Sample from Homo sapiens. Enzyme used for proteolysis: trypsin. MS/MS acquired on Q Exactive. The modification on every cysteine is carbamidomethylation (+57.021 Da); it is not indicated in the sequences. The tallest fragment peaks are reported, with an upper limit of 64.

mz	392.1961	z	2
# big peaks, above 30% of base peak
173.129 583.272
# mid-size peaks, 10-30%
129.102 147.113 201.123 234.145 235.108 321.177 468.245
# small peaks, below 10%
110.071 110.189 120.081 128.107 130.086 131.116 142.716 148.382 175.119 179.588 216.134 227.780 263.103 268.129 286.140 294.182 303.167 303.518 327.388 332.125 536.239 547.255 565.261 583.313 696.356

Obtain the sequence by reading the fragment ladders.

The precursor appears at m/z 392.1961 with charge 2+; its neutral mass is 782.378 Da.

y series, read from the C-terminus, starting from water plus a proton (19.018):
y1 147.113: +128.095 = K
y2 234.145: +87.032 = S
y3 321.177: +87.032 = S
y4 468.245: +147.068 = F
y5 583.272: +115.027 = D
y6 696.356: +113.084 = L/I
MH+ minus the last y ion: 87.03 = S

Record: peptide SLDFSSK, matched; mass 782.381 Da, calculated. These steps cannot tell L from I.

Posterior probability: 0.99
Peak identities: imm F = 120.081, y1-H2O = 129.102, y1-NH3 = 130.086, y1 = 147.113, a2 = 173.129, b2 = 201.123, y2-H2O = 216.134, y2 = 234.145, int FS = 235.108, int DF = 263.103, y3-H2O = 303.167, y3 = 321.177, y4 = 468.245, y5-H2O = 565.261, y5 = 583.272, y6 = 696.356